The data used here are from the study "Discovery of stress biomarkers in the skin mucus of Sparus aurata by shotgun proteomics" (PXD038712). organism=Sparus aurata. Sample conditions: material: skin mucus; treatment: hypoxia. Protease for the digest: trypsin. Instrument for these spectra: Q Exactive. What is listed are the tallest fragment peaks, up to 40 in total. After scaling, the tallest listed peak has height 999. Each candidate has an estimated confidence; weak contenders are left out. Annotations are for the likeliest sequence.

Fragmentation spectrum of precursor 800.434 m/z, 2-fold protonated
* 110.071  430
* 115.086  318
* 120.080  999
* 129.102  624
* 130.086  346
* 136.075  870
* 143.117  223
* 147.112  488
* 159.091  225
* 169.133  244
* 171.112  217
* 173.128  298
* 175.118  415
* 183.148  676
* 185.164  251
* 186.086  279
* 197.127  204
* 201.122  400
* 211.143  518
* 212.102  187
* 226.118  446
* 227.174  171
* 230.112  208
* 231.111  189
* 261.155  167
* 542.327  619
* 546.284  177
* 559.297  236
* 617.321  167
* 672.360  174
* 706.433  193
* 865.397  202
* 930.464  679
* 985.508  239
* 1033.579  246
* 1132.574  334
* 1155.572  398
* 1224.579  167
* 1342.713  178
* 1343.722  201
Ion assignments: [(120.08, "imm F"), (129.10, "y1-H2O"), (130.09, "y1-NH3"), (147.11, "y1"), (159.09, "imm W"), (542.33, "y5"), (930.46, "b8"), (985.51, "y8"), (1132.57, "y9"), (1155.57, "b10"), (1342.71, "y11"), (1343.72, "y11 M+1")]
Likeliest peptide: GSIPLFWEQPGIQK
Certainty: 90%
Elemental formula: C76H114N18O20; Monoisotopic mass: 1598.8457 Da; Backbone bonds with an ion: 7 of 13; Source protein: Synaptojanin-1 (SYNJ1, A0A671WHW4); Protein positions: 251-264; Protein's organism: Sparus aurata; Order not fixed by the main ion series: G1-I3, P4-L5, W7-E8, G11-Q13